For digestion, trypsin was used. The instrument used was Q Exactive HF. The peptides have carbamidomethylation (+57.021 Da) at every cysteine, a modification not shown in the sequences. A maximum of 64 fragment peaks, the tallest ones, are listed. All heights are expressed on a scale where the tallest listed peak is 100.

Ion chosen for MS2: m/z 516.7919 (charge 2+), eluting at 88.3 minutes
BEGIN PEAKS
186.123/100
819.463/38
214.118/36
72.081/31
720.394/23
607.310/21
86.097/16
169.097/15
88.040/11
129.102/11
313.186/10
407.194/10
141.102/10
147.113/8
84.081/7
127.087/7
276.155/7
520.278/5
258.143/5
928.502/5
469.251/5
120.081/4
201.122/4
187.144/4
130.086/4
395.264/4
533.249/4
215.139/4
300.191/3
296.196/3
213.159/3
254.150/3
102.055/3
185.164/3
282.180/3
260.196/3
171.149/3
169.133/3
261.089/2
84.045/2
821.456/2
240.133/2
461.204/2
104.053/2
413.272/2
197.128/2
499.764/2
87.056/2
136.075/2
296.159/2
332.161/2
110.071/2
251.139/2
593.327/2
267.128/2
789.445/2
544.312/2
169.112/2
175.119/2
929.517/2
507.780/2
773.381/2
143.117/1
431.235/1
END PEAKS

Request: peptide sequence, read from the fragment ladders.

Since the precursor at m/z 516.7919 has charge 2+, its neutral mass is 1031.569 Da.

The y ladder begins at 19.018 (water plus a proton) and is read from the C-terminus:
y1 147.113: +128.095 = K
y2 276.155: +129.042 = E
y3 407.194: +131.039 = M
y4 520.278: +113.084 = L/I
y5 607.310: +87.032 = S
y6 720.394: +113.084 = L/I
y7 819.463: +99.069 = V
From the final y ion to the whole peptide (MH+): 213.11 = a mass that would fit G + R, or N + V

b series, reading in from the N-terminus, initial value a proton (1.007):
b2 214.118: +213.111 = a mass that would fit G + R, or N + V
b3 313.186: +99.068 = V

These singly charged ions give only part of the sequence: [213.111]VLSLMEK. Any L could be I.

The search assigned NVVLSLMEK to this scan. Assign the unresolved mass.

NV weighs 213.111, for the gap of 213.111.
Calculated mass 1031.569 Da; observed 1031.569 Da.

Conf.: 99%
Annotated peaks:
72.081 Imm-V
84.045 Imm-E-H2O
84.081 Imm-K-NH3
86.097 Imm-L/I
87.056 a1+
102.055 Imm-E
104.053 Imm-M
129.102 y1-H2O+
130.086 y1-NH3+
147.113 y1+
185.164 internal VL-CO
186.123 a2+
201.122 internal LS
213.159 internal VL
214.118 b2+
258.143 y2-H2O+
261.089 internal ME
276.155 y2+
282.180 internal VLS-H2O
296.159 b3-NH3+
300.191 internal VLS
313.186 b3+
332.161 internal SLM
407.194 y3+
413.272 internal VLSL
461.204 internal SLME
507.780 p-H2O++
520.278 y4+
607.310 y5+
720.394 y6+
819.463 y7+